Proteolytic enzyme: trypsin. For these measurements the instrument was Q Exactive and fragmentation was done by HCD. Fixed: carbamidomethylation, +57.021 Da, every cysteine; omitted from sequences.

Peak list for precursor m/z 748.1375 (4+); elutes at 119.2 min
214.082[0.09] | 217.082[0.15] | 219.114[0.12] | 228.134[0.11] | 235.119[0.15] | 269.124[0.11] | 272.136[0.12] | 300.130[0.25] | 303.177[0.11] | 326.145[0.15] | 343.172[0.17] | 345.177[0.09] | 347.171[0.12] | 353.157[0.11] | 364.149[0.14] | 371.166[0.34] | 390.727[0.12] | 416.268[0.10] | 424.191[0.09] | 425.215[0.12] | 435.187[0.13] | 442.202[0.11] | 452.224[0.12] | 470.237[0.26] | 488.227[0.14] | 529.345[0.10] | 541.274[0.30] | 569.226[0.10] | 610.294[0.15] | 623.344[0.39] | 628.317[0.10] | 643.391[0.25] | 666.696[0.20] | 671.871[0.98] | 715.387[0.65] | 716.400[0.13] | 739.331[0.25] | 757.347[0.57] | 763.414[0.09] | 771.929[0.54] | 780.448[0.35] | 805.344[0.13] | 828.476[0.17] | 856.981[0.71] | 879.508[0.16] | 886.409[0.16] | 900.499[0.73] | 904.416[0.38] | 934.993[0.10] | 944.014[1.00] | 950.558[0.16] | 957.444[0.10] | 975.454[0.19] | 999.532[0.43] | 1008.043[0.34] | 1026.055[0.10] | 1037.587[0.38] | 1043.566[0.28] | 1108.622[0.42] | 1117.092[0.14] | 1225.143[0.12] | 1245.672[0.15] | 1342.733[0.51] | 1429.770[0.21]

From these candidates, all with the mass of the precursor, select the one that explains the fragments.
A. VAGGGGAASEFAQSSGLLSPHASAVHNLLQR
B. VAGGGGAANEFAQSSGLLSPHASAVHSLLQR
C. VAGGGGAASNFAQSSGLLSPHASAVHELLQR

A, peptide VAGGGGAASEFAQSSGLLSPHASAVHNLLQR. Matching b and y ions: 30 for A, 7 for B and 8 for C.

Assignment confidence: very high
What each peak is: y2 303.177, y4 529.345, y5 643.391, y6 780.448, y6++ 390.727, y7 879.508, y8 950.558, y9 1037.587, y10 1108.622, y11 1245.672, y11++ 623.344, y12 1342.733, y12++ 671.871, y13 1429.770, y13++ 715.387, y14++ 771.929, y15++ 828.476, y16++ 856.981, y17++ 900.499, y18++ 944.014, y19++ 1008.043, y20++ 1043.566, y21++ 1117.092, y23++ 1225.143, b3 228.134, b7 470.237, b8 541.274, b10 757.347, b11 904.416, b12 975.454, y6-NH3 763.414, y19-NH3++ 999.532, b7-H2O 452.224, b9-H2O 610.294, b10-H2O 739.331, b11-H2O 886.409, b12-H2O 957.444, int. SE 217.082, int. FA 219.114, int. PH 235.119, int. SSGL 345.177, int. FAQ 347.171, int. SEF 364.149, int. ASEF 435.187